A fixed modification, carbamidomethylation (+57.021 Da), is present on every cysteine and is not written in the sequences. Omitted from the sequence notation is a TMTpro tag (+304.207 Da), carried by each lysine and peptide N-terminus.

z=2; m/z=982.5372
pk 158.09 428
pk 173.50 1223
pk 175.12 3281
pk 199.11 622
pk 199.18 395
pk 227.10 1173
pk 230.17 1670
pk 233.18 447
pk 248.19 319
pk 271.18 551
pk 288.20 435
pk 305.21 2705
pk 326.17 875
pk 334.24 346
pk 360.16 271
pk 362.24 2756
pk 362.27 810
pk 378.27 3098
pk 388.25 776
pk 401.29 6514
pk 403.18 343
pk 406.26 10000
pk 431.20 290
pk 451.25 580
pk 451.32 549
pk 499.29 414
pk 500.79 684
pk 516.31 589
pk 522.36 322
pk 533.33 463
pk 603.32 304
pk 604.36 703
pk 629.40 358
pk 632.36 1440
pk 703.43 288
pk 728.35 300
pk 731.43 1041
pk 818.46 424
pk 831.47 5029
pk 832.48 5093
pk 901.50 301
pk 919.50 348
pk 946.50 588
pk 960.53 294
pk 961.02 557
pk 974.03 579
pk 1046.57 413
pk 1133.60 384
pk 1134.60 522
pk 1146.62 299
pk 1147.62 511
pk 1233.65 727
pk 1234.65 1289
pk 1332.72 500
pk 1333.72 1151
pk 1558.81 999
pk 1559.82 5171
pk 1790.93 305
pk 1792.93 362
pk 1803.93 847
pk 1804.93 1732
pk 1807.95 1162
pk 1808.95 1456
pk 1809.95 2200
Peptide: TPEVSTVDAMLDLIR
How sure: confident, 99%
Modified residues: only the fixed ones
Elemental formula: C79[13C]7H147N19[15N]2O28S
Theoretical neutral mass: 1963.0621 Da
Bonds covered: 12 of 14
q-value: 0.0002
Protein: Excitatory amino acid transporter 3 (Slc1a1, P51907)
Location: 133-147
Organism: Rattus norvegicus
Measured neutral mass: 1963.060 Da
Explained peaks: 175.12 [y1], 288.20 [y2], 401.29 [y3], 516.31 [y4], 629.40 [y5], 831.47 [y7], 946.50 [y8], 1146.62 [y10], 1233.65 [y11], 1332.72 [y12], 1558.81 [y14], 406.26 [b1], 632.36 [b3], 731.43 [b4], 818.46 [b5], 919.50 [b6], 1133.60 [b8], 158.09 [y1-NH3], 271.18 [y2-NH3], 499.29 [y4-NH3], 901.50 [b6-H2O], 378.27 [a1], 604.36 [a3], 703.43 [a4], 974.03 [parent-NH3++], 199.11 [int PE-CO], 227.10 [int PE], 326.17 [int PEV], 360.16 [int MLD], 403.18 [int STVD], 431.20 [int DAML], 305.21 [whole tag], 832.48 [y7 13C], 1134.60 [b8 13C]

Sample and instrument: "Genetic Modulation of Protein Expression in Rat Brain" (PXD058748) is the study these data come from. Species: Rattus norvegicus. Sample details: material: whole brain. Protein cleavage by trypsin. Mass spectrometer: Orbitrap Fusion. Fragmentation method: HCD.